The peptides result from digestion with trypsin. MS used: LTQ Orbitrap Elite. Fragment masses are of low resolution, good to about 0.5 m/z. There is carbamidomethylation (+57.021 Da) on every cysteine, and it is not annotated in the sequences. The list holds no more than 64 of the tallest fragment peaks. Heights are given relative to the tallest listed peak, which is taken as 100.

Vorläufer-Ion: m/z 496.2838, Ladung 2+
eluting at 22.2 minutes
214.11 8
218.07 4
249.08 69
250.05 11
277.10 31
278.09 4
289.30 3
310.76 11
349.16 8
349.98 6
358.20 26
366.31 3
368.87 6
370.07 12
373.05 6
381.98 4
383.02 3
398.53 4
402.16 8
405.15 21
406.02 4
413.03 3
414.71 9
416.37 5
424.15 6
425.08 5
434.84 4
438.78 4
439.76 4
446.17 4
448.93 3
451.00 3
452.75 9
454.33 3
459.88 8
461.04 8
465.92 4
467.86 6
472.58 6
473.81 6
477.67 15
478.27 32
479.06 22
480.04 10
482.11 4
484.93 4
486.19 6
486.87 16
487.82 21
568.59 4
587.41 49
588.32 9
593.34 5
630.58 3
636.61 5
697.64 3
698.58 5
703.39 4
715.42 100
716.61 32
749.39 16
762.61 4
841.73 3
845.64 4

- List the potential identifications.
  YIQGQIAAK - 99%

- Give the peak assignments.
  218.07: y2, 249.08: a2, 277.10: b2, 289.30: y3, 358.20: y7^2, 402.16: y4, 405.15: b3, 406.02: b3 iso1, 414.71: y8^2, 587.41: y6, 588.32: y6 iso1, 703.39: b6, 715.42: y7, 716.61: y7 iso1

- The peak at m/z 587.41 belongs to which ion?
  m/z 587.41, ion y6, the last 6 residues (GQIAAK), charge 1+.

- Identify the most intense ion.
  It is y7 at m/z 715.42: the last 7 residues (QGQIAAK), charge 1+.

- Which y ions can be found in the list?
  y2, y3, y4, y6, y7 and y8.